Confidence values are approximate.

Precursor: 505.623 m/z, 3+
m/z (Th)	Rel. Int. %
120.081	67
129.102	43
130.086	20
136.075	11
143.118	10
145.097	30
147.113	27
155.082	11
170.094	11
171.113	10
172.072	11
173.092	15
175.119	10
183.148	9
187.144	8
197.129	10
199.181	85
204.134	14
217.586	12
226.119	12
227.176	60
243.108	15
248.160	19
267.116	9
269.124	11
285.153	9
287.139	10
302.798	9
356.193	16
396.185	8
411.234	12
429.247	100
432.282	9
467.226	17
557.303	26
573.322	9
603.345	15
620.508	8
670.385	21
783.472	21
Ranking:
* TAVGQTIQIGNAITK: strong, 90%
Mods: none; Elemental formula: C65H115N19O22; Theoretical neutral mass: 1513.8464 Da; Intensity explained: 23%; Neutral mass: 1513.847 Da
Ions assigned:
147.113	y1 +K
248.160	y2 +T
432.282	y4 +AI
603.345	y6 +GN
173.092	b2 +TA
129.102	y1-H2O
130.086	y1-NH3
155.082	b2-H2O
145.097	a2

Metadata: The study covers Candida albicans and Proteus mirabilis HI4320. The study asks why coinfection of enterocytes with Candida albicans and Proteus mirabilis causes more host cell damage than either microbe alone. For proteomics, P. mirabilis was grown in plain cell culture medium (KBM) or in Candida-conditioned KBM (CCM) for 5 h. Bacterial pellets (proteome) and supernatants (secretome) were analysed to compare hemolysin HpmA abundance. Sample details: strain: HI4320; medium: KBM cell culture medium; treatment: none (unconditioned medium); time: 5 h. The digestion used trypsin. Measurements were performed with Q Exactive HF as the instrument.